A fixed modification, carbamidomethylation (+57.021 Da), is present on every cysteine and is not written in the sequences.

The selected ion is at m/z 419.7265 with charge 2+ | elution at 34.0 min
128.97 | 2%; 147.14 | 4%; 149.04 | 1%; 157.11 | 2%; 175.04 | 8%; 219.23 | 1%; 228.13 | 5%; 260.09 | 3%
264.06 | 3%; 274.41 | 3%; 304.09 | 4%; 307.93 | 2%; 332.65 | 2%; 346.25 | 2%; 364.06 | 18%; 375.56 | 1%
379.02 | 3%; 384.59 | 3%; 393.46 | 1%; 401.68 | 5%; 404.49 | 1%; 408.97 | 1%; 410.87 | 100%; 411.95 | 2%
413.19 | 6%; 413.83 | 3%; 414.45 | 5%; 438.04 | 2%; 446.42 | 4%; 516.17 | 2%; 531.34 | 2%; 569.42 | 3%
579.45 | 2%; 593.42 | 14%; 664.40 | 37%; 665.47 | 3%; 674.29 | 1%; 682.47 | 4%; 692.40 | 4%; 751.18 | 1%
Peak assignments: 260.09 y2, 446.42 y3, 593.42 y4, 664.40 y5, 175.04 b2, 692.40 b6, 157.11 b2-18, 228.13 b3-18, 410.87 p-18^2, 665.47 y5 isotope
Proposed peptide: SSAFWLK
Assignment confidence: high
Alternative assignments: none close
Chemical formula: C41H59N9O10; Calculated monoisotopic mass: 837.4385 Da; Matched intensity: 67%; Bond coverage: 5 of 6; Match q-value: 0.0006; Neutral mass: 837.438 Da; Residues the ladder does not order: none

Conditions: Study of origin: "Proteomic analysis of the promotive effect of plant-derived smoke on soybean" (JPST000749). Conditions of this sample: organism: Glycine max (soybean). The digesting enzyme was trypsin. Instrument = LTQ Orbitrap. Expect fragment mass errors of up to 0.5 m/z.